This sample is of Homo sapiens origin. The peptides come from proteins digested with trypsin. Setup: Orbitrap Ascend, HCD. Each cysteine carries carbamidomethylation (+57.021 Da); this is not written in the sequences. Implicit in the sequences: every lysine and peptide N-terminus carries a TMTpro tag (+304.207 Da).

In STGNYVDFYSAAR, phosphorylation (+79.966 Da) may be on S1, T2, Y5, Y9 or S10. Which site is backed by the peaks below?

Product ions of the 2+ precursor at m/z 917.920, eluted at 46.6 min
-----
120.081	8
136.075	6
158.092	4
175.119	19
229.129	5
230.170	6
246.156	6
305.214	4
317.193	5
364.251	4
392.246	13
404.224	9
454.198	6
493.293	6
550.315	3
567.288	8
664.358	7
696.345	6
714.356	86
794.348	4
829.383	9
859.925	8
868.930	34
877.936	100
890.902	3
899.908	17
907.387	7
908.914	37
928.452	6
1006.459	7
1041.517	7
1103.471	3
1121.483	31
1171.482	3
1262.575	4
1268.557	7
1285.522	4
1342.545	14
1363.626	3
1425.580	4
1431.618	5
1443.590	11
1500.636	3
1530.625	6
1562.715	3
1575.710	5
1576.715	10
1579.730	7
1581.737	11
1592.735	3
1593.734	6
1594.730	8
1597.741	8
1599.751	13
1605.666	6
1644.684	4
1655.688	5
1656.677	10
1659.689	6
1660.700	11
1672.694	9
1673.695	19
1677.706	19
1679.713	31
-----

The site is Y5, that is, STGNY(ph)VDFYSAAR. The site that agrees with b2 at 493.293, b4 at 664.358 and y11 at 1342.545 is Y5 and not T2. Supporting ion data: b1 at 392.246, y11 at 1342.545 and y12 at 1443.590. Fit: Y5, not S1. On the basis of y6 at 714.356, y7 at 829.383 and b7 at 1121.483, the site that fits is Y5, not Y9.

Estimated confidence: 99%
Explained peaks: 120.08 -> immonium F; 136.08 -> immonium Y; 158.09 -> y1-17; 175.12 -> y1; 229.13 -> y2-17; 246.16 -> y2; 305.21 -> whole tag; 317.19 -> y3; 364.25 -> a1; 392.25 -> b1; 404.22 -> y4; 493.29 -> b2; 550.32 -> b3; 567.29 -> y5; 664.36 -> b4; 696.35 -> y6-18; 714.36 -> y6; 829.38 -> y7; 868.93 -> p-98^2; 907.39 -> b5; 908.91 -> p-18^2; 928.45 -> y8; 1006.46 -> b6; 1103.47 -> b7-18; 1121.48 -> b7; 1171.48 -> y9; 1268.56 -> b8; 1285.52 -> y10; 1342.55 -> y11; 1425.58 -> y12-18; 1431.62 -> b9; 1443.59 -> y12; 1500.64 -> b10-18